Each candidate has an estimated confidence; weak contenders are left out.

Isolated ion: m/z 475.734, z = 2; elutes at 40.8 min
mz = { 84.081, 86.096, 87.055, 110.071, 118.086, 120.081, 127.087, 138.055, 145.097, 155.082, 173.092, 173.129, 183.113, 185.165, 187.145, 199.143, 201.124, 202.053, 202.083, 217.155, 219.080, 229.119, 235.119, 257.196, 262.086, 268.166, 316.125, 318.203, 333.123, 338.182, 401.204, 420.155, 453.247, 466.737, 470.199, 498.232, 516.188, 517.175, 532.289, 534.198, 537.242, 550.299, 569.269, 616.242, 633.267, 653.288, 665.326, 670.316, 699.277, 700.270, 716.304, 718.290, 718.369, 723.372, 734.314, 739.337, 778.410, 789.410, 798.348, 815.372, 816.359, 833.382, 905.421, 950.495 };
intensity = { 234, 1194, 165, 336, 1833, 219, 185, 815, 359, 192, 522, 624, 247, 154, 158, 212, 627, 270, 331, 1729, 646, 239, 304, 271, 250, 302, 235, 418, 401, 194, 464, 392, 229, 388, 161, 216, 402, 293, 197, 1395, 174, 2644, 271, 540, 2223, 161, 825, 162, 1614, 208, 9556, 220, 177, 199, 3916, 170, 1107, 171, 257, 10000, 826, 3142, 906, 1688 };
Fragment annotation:
815.372  b8-18
716.304  b7-18
734.314  b7
833.382  b8
633.267  b6
118.086  y1
217.155  y2
534.198  b5
816.359  b8-17
219.080  b2
201.124  VT internal
173.129  VT-28 internal
616.242  b6-17
318.203  y3
516.188  b5-18
333.123  b3
420.155  b4
202.083  NS internal
517.175  b5-17
569.269  b6-64
262.086  M[+15.9949]N internal
183.113  VT-18 internal
316.125  NSN internal
199.143  y2-18
155.082  b2-64
87.055  imm(N)
670.316  b7-64
470.199  b5-64
Candidates, best first:
* AM[+15.9949]NSNVTVV | high
Formula: C38H67N11O15S | Matched intensity: 70% | Bond coverage: 7 of 8 | Protein match: Histone-lysine N-methyltransferase 2C (KMT2C, Q8NEZ4) | Location: 2968-2976 | Protein's organism: Homo sapiens | Measured neutral mass: 949.453 Da | Stretches of unproven order: A1-M2
Probable second peptide in the scan: ATLDPPHTV (2+), giving b2 173.092, b4 401.204, y4 453.247, y5 550.299, y6 665.326, y7 778.410

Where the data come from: Taxon: Homo sapiens. The study characterises the HLA class I immunopeptidome of an Ewing sarcoma cell line expressing HLA-A*02:01 to find presented epitopes of the tumour-associated antigen LOXHD1. Cells were analysed before and after interferon gamma exposure, and the eluted peptides were fractionated into pools before LC-MS. Sample conditions: run type: fraction series; strain: SK-N-MC expressing HLA-A*02:01; material: cells; health: Ewing sarcoma; treatment: untreated; extract: HLA class I peptides (bb7.2 immunoprecipitation); fraction: 4. No protease was used to prepare these peptides. Spectra from Orbitrap Fusion.